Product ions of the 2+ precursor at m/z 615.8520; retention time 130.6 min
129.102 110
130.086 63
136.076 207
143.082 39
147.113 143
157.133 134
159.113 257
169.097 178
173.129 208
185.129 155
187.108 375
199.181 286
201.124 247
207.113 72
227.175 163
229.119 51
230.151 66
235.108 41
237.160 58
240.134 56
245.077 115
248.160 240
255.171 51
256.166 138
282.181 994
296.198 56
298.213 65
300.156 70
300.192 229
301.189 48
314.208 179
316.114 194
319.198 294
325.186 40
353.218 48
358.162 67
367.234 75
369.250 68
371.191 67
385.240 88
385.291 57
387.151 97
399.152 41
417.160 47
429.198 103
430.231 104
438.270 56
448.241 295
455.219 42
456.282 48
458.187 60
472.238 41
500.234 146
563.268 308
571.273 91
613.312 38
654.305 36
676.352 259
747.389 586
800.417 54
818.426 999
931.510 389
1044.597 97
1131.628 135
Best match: VSLLAAIDEATK, 0.99
Mods: none
Calculated mass: 1229.6867 Da
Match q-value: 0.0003
Protein match: Apolipoprotein A-I (APOA1, P02648)
Location: 250-261
Measured neutral mass: 1229.689 Da
Stretches of unproven order: none
Peak assignments:
129.102 110 y1-H2O
130.086 63 y1-NH3
136.076 207 ?
143.082 39 int AA
147.113 143 y1
157.133 134 int LA-CO
159.113 257 a2
169.097 178 b2-H2O
173.129 208 int SL-CO
185.129 155 int LA
187.108 375 b2
199.181 286 int LL-CO
201.124 247 int SL
207.113 72 ?
227.175 163 int LL
229.119 51 int ID
230.151 66 y2-H2O
235.108 41 ?
237.160 58 ?
240.134 56 ?
245.077 115 int DE
248.160 240 y2
255.171 51 ?
256.166 138 int LAA
282.181 994 b3-H2O
296.198 56 int SLL-H2O
298.213 65 int LLA
300.156 70 int AID
300.192 229 b3
301.189 48 y3-H2O
314.208 179 int SLL
316.114 194 int DEA
319.198 294 y3
325.186 40 ?
353.218 48 ?
358.162 67 int IDE
367.234 75 ?
369.250 68 int LLAA
371.191 67 int AAID
385.240 88 ?
385.291 57 ?
387.151 97 ?
399.152 41 ?
417.160 47 int DEAT
429.198 103 int AIDE
430.231 104 y4-H2O
438.270 56 ?
448.241 295 y4
455.219 42 ?
456.282 48 ?
458.187 60 ?
472.238 41 ?
500.234 146 ?
563.268 308 y5
571.273 91 ?
613.312 38 ?
654.305 36 ?
676.352 259 y6
747.389 586 y7
800.417 54 y8-H2O
818.426 999 y8
931.510 389 y9
1044.597 97 y10
1131.628 135 y11

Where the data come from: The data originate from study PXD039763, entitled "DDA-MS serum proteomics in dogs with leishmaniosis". The sample was obtained from Canis lupus familiaris. Recorded for this sample: material: serum; extract: SCX elution 100 mM NH4HCO3. Digestion was done with trypsin. The data come from Q Exactive.